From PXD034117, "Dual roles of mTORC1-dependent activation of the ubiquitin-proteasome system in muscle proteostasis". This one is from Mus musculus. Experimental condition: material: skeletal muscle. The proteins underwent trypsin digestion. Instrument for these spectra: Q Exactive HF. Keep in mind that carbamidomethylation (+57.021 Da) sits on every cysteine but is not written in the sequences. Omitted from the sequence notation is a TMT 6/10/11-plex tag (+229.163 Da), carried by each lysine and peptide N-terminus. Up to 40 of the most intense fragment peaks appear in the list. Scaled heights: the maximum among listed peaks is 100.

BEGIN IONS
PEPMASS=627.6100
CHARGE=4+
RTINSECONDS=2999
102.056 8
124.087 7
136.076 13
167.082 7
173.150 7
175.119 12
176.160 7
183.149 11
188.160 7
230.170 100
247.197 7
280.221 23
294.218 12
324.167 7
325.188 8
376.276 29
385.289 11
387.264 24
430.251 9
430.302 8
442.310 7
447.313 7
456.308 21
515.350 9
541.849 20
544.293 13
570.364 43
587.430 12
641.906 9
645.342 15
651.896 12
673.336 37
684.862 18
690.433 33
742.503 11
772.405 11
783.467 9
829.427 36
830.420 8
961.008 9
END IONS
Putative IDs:
1. AENEVGIGEPSLPSRPVVAK - 90%
Chemical formula: C105[13C]8H189N27[15N]2O34; Calculated monoisotopic mass: 2506.4161 Da; Backbone bonds with an ion: 12 of 19; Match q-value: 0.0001; Neutral mass: 2506.411 Da; Residues the ladder does not order: A1-E2, G8-E9, S11-L12, P13-R15, P16-V18
Explained peaks:
* 102.056 = imm. E
* 230.170 = cleaved tag
* 376.276 = y1
* 430.251 = b2
* 447.313 = y2
* 541.849 = y8++
* 544.293 = b3
* 641.906 = y10++
* 645.342 = a4
* 673.336 = b4
* 690.433 = y11++
* 742.503 = y5
* 772.405 = b5
* 783.467 = y13++
* 829.427 = b6